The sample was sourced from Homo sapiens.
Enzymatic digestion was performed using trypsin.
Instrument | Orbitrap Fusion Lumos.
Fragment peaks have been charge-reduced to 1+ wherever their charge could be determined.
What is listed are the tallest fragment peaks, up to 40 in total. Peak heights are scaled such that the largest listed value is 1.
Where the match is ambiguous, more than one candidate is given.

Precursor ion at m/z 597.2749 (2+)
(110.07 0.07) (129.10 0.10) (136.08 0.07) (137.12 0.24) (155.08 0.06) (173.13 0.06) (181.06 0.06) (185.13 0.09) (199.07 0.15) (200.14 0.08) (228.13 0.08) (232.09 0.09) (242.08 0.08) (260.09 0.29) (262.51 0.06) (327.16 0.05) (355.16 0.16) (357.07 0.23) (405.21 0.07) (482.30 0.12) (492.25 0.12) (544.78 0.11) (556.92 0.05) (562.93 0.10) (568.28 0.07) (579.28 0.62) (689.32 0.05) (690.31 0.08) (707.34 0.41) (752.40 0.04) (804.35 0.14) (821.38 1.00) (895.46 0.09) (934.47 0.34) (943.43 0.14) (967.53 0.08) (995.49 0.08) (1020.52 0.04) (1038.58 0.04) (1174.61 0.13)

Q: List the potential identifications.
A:
1. DGSLNQSSGYR[Label:13C(6)15N(4)], probability 99%

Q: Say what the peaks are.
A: 136.08 immonium Y | 185.13 y(1) | 200.14 int. LN-CO | 228.13 int. LN | 232.09 a(3) | 242.08 b(3)-H2O | 260.09 b(3) | 355.16 b(4)-H2O | 405.21 y(3) | 492.25 y(4) | 579.28 y(5) | 689.32 y(6)-H2O | 690.31 y(6)-NH3 | 707.34 y(6) | 804.35 y(7)-NH3 | 821.38 y(7) | 934.47 y(8)

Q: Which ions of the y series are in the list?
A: y1, y3, y4, y5, y6, y7 and y8.

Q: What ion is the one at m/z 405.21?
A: The annotation at m/z 405.21 is y(3), which stands for the last 3 residues (GYR), charge 1+.

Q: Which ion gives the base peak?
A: That's y(7) at m/z 821.38, in other words the last 7 residues (NQSSGYR), charge 1+.